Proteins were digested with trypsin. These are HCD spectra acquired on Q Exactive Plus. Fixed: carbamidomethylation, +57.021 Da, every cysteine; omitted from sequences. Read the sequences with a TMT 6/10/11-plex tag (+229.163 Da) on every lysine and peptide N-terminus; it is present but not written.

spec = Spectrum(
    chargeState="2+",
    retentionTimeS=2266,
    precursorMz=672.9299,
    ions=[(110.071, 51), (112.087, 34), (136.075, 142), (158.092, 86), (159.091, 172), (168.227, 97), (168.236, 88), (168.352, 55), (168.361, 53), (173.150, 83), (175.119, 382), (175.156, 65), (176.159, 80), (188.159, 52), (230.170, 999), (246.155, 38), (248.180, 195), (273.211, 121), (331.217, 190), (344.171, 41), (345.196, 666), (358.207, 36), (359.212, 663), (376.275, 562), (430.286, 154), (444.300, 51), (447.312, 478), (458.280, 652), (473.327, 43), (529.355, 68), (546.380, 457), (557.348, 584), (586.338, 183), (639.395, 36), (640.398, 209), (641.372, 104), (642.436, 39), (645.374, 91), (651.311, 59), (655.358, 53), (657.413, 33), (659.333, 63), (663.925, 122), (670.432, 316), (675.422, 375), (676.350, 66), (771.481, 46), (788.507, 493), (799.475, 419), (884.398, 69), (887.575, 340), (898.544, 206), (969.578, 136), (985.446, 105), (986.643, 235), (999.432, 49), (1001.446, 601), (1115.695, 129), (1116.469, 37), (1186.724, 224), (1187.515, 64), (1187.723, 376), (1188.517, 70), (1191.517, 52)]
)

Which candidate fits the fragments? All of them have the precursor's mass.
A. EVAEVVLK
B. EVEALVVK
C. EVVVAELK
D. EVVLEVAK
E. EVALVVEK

D fits best.

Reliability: 99%
Peak annotations: intact tag = 230.170, a1 = 331.217, b1 = 359.212, y1 = 376.275, a2 = 430.286, y2 = 447.312, b2 = 458.280, a3 = 529.355, y3 = 546.380, b3 = 557.348, a4 = 642.436, y4-H2O = 657.413, p-H2O(2+) = 663.925, b4 = 670.432, y4 = 675.422, y5-NH3 = 771.481, y5 = 788.507, b5 = 799.475, y6 = 887.575, b6 = 898.544, b7 = 969.578, y7 = 986.643